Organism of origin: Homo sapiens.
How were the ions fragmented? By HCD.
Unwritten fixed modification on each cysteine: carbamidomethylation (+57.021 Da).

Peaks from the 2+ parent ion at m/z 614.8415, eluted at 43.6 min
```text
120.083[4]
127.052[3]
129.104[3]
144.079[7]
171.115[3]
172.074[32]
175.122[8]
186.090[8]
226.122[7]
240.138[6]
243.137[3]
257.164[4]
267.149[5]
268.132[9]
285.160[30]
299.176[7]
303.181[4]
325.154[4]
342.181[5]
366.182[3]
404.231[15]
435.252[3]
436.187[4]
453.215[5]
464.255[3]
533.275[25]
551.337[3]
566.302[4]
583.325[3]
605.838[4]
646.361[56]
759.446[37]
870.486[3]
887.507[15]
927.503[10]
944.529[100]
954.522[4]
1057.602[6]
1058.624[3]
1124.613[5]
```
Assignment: NGLGQILETQR
Match confidence: very strong
Monoisotopic mass: 1227.6571 Da; Error: +9.2 ppm; Bonds covered: 9 of 10; Observed mass: 1227.668 Da; Order not shown by the fragments: N1-G2
Peak labels:
```text
120.083[4] [unknown]
127.052[3] [unknown]
129.104[3] [unknown]
144.079[7] [a2]
171.115[3] [GL internal]
172.074[32] [b2]
175.122[8] [y1]
186.090[8] [GQ internal]
226.122[7] [unknown]
240.138[6] [unknown]
243.137[3] [LE internal]
257.164[4] [a3]
267.149[5] [b3-H2O]
268.132[9] [b3-NH3]
285.160[30] [b3]
299.176[7] [LGQ internal]
303.181[4] [y2]
325.154[4] [b4-NH3]
342.181[5] [b4]
366.182[3] [unknown]
404.231[15] [y3]
435.252[3] [y7-H2O++]
436.187[4] [unknown]
453.215[5] [b5-NH3]
464.255[3] [y8-NH3++]
533.275[25] [y4]
551.337[3] [unknown]
566.302[4] [b6-NH3]
583.325[3] [b6]
605.838[4] [precursor-H2O++]
646.361[56] [y5]
759.446[37] [y6]
870.486[3] [y7-NH3]
887.507[15] [y7]
927.503[10] [y8-NH3]
944.529[100] [y8]
954.522[4] [unknown]
1057.602[6] [unknown]
1058.624[3] [unknown]
1124.613[5] [unknown]
```